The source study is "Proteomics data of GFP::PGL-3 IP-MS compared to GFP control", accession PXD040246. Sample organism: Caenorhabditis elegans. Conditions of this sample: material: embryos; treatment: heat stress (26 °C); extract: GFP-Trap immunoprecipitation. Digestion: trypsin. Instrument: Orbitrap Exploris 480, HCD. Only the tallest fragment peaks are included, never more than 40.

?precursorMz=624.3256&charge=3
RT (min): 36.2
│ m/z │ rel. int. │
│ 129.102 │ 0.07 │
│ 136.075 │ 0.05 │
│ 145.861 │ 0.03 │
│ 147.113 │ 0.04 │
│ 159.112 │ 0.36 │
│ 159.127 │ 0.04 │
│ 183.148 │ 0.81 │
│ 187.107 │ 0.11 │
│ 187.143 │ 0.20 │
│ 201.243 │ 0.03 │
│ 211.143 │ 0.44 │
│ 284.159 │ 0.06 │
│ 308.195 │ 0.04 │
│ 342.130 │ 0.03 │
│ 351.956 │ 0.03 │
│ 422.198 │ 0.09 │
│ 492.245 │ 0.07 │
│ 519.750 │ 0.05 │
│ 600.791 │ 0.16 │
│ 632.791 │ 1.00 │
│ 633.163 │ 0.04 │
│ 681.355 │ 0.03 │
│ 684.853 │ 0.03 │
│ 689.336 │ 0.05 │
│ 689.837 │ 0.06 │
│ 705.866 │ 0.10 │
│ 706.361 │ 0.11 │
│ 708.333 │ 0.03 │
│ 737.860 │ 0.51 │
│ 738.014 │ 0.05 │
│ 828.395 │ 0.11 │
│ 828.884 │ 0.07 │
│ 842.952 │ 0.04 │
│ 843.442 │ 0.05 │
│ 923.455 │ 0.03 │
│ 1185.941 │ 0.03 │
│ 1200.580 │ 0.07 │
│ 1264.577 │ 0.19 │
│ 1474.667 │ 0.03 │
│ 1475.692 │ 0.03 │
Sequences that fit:
#1 SVPIPLPEDSKEM[Oxidation]VASR (0.99)
Modifications: oxidation on M13
Elemental formula: C80H135N21O28S
Monoisotopic mass: 1869.9506 Da
Precursor mass error: +2.3 ppm
Explained intensity: 79%
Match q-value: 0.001
Protein match: C2H2-type domain-containing protein (CELE_Y14H12B.1, H2L064)
Residues: 89-105
Organism: Caenorhabditis elegans
Observed mass: 1869.955 Da
Explained peaks:
159.112,a2
183.148,internal PI-CO
187.107,b2
211.143,internal PI
284.159,b3
308.195,internal PIP
342.130,internal PED
519.750,y9 2+
600.791,y11-CH4SO 2+
632.791,y11 2+
689.336,y12 2+
689.837,y12 2+ iso1
705.866,y13-CH4SO 2+
706.361,y13-CH4SO 2+ iso1
708.333,y6
737.860,y13 2+
923.455,y8
1200.580,y11-CH4SO
1264.577,y11